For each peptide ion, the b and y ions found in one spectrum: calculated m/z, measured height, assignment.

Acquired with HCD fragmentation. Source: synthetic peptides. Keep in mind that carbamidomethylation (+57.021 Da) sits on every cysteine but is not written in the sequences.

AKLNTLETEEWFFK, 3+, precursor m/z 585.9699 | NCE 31
147.1128;0.84 "y1"
200.1394;0.32 "b2"
264.6606;0.10 "b5++"
294.1812;0.88 "y2"
313.2234;0.10 "b3"
321.2027;0.08 "b6++"
427.2664;0.15 "b4"
441.2496;0.69 "y3"
493.7346;0.09 "y7++"
528.3140;0.96 "b5"
627.3289;0.78 "y4"
641.3981;0.45 "b6"
756.3715;1.00 "y5"
770.4407;0.40 "b7"
871.4883;0.11 "b8"
885.4141;0.61 "y6"
986.4618;0.81 "y7"
1000.5309;0.08 "b9"
1115.5044;0.54 "y8"
1129.5735;0.07 "b10"

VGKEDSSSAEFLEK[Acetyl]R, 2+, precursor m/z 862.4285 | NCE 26
175.1190;0.14 "y1"
345.2245;0.23 "y2"
414.2347;0.65 "b4"
474.2671;0.23 "y3"
529.2617;0.55 "b5"
734.4196;0.24 "y5"
784.3835;1.00 "y13++"
812.8943;0.91 "y14++"
863.4622;0.48 "y6"
934.4993;0.41 "y7"
1021.5313;0.57 "y8"
1108.5634;0.69 "y9"
1137.5059;0.22 "b11"
1195.5953;0.87 "y10"
1310.6223;0.95 "y11"
1379.6326;0.21 "b13"
1439.6649;0.87 "y12"

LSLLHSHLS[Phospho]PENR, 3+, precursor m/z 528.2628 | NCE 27
175.1190;0.11 "y1"
201.1234;0.47 "b2"
258.1323;0.04 "y4++"
289.1619;0.13 "y2"
314.2074;0.09 "b3"
398.1735;0.04 "y6++"
451.2664;0.09 "b8++"
510.2189;0.24 "y8++"
515.2573;0.64 "y4"
564.3504;0.08 "b5"
578.7484;0.56 "y9++"
635.2904;0.62 "y10++"
682.2556;0.11 "y5"
691.8325;0.59 "y11++"
735.3484;1.00 "y12++"
788.4413;0.14 "b7"
795.3397;0.08 "y6"
1019.4306;0.10 "y8"

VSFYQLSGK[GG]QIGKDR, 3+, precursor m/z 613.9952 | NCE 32
175.1190;0.29 "y1"
187.1077;0.28 "b2"
290.1459;0.15 "y2"
334.1761;0.08 "b3"
418.2408;0.08 "y3"
475.2623;0.64 "y4"
479.7751;0.09 "y7++"
497.2395;0.02 "b4"
508.2858;0.24 "y8++"
551.8018;0.84 "y9++"
588.3464;0.33 "y5"
608.3439;1.00 "y10++"
672.3731;0.54 "y11++"
716.4050;0.31 "y6"
738.3821;0.03 "b6"
753.9048;1.00 "y12++"
827.4390;0.47 "y13++"
870.9550;0.61 "y14++"
958.5428;0.08 "y7"
1015.5643;0.39 "y8"
1102.5963;0.73 "y9"
1215.6804;0.35 "y10"
1343.7390;0.09 "y11"

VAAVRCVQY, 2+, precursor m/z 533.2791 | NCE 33
171.1128;0.63 "b2"
182.0812;0.33 "y1"
242.1499;0.16 "b3"
310.1397;0.07 "y2"
329.1787;0.05 "b6++"
341.2183;0.02 "b4"
378.7129;0.03 "b7++"
442.7422;0.02 "b8++"
497.3195;0.06 "b5"
657.3501;0.23 "b6"
725.3399;0.22 "y5"
756.4185;0.52 "b7"
824.4083;0.23 "y6"
884.4771;0.39 "b8"
895.4454;1.00 "y7"
966.4825;0.52 "y8"

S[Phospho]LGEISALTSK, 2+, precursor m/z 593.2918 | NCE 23
147.1128;0.09 "y1"
234.1448;0.10 "y2"
281.0897;0.22 "b2"
335.1925;0.19 "y3"
338.1112;0.08 "b3"
424.7398;0.04 "y8++"
448.2766;0.06 "y4"
453.2505;0.07 "y9++"
467.1537;0.19 "b4"
519.3137;0.13 "y5"
580.2378;0.12 "b5"
606.3457;0.89 "y6"
719.4298;1.00 "y7"
848.4724;0.62 "y8"
905.4938;0.88 "y9"